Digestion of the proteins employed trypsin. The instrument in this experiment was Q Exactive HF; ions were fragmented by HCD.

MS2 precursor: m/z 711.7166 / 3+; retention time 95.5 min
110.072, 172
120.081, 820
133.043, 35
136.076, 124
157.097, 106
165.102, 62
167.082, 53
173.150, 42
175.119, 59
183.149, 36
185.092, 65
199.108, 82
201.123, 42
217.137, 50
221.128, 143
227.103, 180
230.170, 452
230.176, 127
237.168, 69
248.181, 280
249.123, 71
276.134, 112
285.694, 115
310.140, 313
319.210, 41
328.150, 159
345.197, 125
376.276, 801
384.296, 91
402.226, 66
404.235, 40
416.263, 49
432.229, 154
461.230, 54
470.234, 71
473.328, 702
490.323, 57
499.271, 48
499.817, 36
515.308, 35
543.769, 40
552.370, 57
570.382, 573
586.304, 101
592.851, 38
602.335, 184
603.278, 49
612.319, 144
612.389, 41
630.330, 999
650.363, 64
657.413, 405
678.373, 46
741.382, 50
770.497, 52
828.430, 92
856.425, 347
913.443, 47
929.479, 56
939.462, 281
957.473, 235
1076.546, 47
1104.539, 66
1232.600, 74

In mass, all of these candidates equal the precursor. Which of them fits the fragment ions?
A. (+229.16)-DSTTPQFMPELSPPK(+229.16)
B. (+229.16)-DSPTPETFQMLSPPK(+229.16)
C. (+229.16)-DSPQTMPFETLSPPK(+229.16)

Answer B: (+229.16)-DSPTPETFQMLSPPK(+229.16).

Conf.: very strong
Annotation: 376.276: y1, 473.328: y2, 237.168: y2(2+), 570.382: y3, 285.694: y3(2+), 657.413: y4, 770.497: y5, 345.197: b1, 432.229: b2, 630.330: b4, 856.425: b6, 957.473: b7, 1104.539: b8, 1232.600: b9, 552.370: y3-H2O, 612.319: b4-H2O, 939.462: b7-H2O, 404.235: a2, 602.335: a4, 828.430: a6, 929.479: a7, 1076.546: a8, 157.097: int(SP-CO), 167.082: int(SP-H2O), 185.092: int(SP), 199.108: int(PT), 201.123: int(LS), 221.128: int(TF-CO), 227.103: int(PE), 249.123: int(TF), 276.134: int(FQ), 310.140: int(TPE-H2O), 328.150: int(TPE), 603.278: int(PETFQ), 120.081: F immonium, 230.170: cleaved tag